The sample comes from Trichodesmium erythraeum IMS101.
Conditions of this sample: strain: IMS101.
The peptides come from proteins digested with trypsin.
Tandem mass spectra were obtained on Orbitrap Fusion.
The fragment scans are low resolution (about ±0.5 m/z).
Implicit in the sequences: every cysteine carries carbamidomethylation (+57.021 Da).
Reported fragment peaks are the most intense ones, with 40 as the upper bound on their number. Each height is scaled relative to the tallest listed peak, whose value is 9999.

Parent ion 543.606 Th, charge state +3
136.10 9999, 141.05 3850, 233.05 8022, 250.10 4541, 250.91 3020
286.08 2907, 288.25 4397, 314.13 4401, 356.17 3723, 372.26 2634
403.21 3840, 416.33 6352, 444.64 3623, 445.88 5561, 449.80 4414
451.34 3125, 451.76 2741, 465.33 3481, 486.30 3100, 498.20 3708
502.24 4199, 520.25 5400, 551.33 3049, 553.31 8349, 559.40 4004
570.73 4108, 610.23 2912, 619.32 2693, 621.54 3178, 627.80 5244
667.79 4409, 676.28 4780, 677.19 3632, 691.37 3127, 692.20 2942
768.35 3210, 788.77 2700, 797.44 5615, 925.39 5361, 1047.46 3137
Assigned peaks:
y2 +IR: 288.25
y3 +K: 416.33
y4 +H: 553.31
y6 +ED: 797.44
y7 +Q: 925.39
y8 2+ +L: 520.25
y9 2+ +T: 570.73
y10 2+ +D: 627.80
y11 2+ +P: 676.28
y11 3+: 451.34
a2: 250.10
imm(Y): 136.10
Possible peptides:
1. NYPDTLQEDHKIR, 99%
Modifications: none
Calculated monoisotopic mass: 1627.7954 Da
Share of listed intensity explained: 40%
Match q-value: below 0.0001
Protein: Small ribosomal subunit protein uS3 (rpsC, Q110B3)
Species: Trichodesmium erythraeum
Observed mass: 1627.796 Da